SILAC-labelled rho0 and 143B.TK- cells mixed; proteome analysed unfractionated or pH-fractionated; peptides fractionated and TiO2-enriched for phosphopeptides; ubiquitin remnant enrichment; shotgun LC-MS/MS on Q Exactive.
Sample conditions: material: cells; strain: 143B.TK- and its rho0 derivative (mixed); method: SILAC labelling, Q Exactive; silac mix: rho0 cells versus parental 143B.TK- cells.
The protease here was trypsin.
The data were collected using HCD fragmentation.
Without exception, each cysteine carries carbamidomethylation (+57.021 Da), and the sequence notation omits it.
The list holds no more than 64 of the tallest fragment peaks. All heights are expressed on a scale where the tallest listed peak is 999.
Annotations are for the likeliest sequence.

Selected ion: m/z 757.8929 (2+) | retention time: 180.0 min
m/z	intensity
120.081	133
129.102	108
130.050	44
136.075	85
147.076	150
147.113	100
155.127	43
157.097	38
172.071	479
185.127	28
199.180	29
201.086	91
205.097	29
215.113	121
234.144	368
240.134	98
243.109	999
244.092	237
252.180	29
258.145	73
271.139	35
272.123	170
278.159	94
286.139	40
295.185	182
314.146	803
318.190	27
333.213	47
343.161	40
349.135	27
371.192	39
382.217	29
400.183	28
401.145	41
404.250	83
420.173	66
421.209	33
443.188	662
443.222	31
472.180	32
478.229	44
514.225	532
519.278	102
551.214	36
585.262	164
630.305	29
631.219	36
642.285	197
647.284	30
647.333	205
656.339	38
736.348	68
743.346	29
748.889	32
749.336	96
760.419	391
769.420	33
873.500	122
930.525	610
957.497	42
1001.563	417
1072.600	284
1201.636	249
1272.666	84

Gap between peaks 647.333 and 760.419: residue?
Measured gap 113.086 versus residue mass 113.084: a match to leucine or isoleucine (L/I).

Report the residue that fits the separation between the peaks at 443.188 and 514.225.
It works out to 71.037, which fits alanine (A) (residue mass 71.037).

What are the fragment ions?
147.113 y1 +K, 234.144 y2 +S, 333.213 y3 +V, 404.250 y4 +A, 519.278 y5 +D, 647.333 y6 +Q, 760.419 y7 +L, 873.500 y8 +I, 930.525 y9 +G, 1001.563 y10 +A, 1072.600 y11 +A, 1201.636 y12 +E, 1272.666 y13 +A, 172.071 b2 +[+43.0058]-GA, 243.109 b3 +A, 314.146 b4 +A, 443.188 b5 +E, 514.225 b6 +A, 585.262 b7 +A, 642.285 b8 +G, 129.102 y1-H2O, 630.305 y6-NH3, 215.113 a3, 748.889 parent-H2O++, 201.086 internal AE, 240.134 internal AVS-H2O, 244.092 internal QD, 258.145 internal AVS, 272.123 internal AAE, 286.139 internal DAV, 343.161 internal AAAE

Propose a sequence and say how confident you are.
[+43.0058]-GAAAEAAGILQDAVSK
Match confidence: almost certain
Competing matches: n/a

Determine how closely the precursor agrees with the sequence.
Error in ppm: -1.6 (calculated m/z 757.8941).

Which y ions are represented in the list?
y1, y2, y3, y4, y5, y6, y7, y8, y9, y10, y11, y12 and y13.

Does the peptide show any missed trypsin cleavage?
None.

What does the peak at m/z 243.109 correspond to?
Identity of m/z 243.109: b3 - the first 3 residues (GAA), charge 1+.